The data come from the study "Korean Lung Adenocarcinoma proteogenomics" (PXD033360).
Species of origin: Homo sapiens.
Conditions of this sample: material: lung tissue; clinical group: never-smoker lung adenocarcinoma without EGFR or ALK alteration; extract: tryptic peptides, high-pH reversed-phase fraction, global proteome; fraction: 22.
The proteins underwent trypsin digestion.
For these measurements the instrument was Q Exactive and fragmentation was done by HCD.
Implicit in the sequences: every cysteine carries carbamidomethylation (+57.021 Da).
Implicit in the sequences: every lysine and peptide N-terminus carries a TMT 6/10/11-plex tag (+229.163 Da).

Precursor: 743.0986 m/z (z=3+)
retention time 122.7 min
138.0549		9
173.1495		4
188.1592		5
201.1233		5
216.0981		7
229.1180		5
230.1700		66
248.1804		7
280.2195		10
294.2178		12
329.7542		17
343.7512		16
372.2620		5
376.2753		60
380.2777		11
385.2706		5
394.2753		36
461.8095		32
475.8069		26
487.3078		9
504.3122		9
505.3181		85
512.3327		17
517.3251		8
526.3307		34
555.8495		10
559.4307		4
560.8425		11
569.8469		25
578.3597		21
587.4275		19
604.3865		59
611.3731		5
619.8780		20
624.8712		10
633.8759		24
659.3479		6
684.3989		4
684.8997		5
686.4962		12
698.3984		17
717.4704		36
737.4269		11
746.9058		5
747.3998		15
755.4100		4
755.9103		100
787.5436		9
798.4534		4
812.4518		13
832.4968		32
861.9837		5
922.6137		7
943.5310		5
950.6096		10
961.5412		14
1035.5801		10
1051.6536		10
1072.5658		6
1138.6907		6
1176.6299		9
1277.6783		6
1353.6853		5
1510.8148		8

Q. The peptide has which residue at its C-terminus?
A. Lysine (K)

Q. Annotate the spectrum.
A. 201.1233 -> internal VT; 216.0981 -> internal SQ; 229.1180 -> internal DL; 230.1700 -> cleaved tag; 294.2178 -> b1^2; 343.7512 -> b2^2; 376.2753 -> y1; 385.2706 -> b3-H2O^2; 394.2753 -> b3^2; 475.8069 -> b4^2; 487.3078 -> y2-H2O; 505.3181 -> y2; 517.3251 -> b5-H2O^2; 526.3307 -> b5^2; 559.4307 -> a1; 560.8425 -> b6-H2O^2; 569.8469 -> b6^2; 587.4275 -> b1; 604.3865 -> y3; 624.8712 -> b7-H2O^2; 633.8759 -> b7^2; 686.4962 -> b2; 698.3984 -> b8^2; 717.4704 -> y4; 737.4269 -> parent-NH3^3; 746.9058 -> b9-H2O^2; 747.3998 -> b9-NH3^2; 755.9103 -> b9^2; 787.5436 -> b3; 812.4518 -> b10^2; 832.4968 -> y5; 861.9837 -> b11^2; 922.6137 -> a4; 943.5310 -> y6-H2O; 950.6096 -> b4; 961.5412 -> y6; 1051.6536 -> b5; 1072.5658 -> y7-NH3; 1138.6907 -> b6; 1176.6299 -> y8; 1277.6783 -> y9; 1510.8148 -> b9

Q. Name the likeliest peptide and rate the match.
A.
#1 KVTYTSQEDLVEK (prob. 99%)

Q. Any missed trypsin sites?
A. It contains 1, located after K1.